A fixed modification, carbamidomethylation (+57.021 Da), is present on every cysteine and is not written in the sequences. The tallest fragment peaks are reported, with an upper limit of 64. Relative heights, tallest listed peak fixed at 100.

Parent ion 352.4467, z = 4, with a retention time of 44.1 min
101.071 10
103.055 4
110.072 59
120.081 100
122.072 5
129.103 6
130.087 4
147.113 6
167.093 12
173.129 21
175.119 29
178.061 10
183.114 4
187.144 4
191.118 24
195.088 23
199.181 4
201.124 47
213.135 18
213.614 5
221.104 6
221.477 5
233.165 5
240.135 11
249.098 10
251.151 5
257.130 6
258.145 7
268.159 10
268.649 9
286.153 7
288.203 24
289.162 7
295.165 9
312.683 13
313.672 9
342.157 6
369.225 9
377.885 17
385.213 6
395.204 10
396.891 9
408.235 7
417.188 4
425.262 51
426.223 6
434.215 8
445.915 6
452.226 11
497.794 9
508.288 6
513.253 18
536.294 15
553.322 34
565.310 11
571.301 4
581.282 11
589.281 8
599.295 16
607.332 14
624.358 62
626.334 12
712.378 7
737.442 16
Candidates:
1) AFGHGSLLAQHLR (firm, 99%)
Modified residues: none
Molecular formula: C63H99N21O16
Monoisotopic mass: 1405.7579 Da
Intensity explained: 73%
Protein: Zinc finger protein 358 (ZNF358, Q9NW07)
Position in protein: 243-255
Peak assignments:
mz,ion
175.119,y1
288.203,y2
425.262,y3
213.135,y3 2+
553.322,y4
624.358,y5
312.683,y5 2+
737.442,y6
369.225,y6 2+
497.794,y9 2+
377.885,y10 3+
396.891,y11 3+
445.915,y12 3+
408.235,y3-NH3
536.294,y4-NH3
268.649,y4-NH3 2+
607.332,y5-NH3
191.118,a2
167.093,int. GH-CO
173.129,int. SL-CO
183.114,int. SL-H2O
195.088,int. GH
201.124,int. SL
240.135,int. GSL-H2O
251.151,int. HL
258.145,int. GSL
342.157,int. FGH
395.204,int. HGSL
101.071,immonium Q
110.072,immonium H
120.081,immonium F
Likely co-fragmented peptide: DLSLLSHGGR (3+, m/z 352.19): y3 289.162, y4 426.223, y5 513.253, y6 626.334

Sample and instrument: Derived from Homo sapiens. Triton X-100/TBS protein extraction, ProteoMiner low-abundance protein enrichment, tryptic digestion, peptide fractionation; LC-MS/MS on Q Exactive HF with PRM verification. Conditions of this sample: material: kidney tissue; method: LC-MS/MS, Q Exactive HF. The peptides come from proteins digested with trypsin. Fragmented by HCD.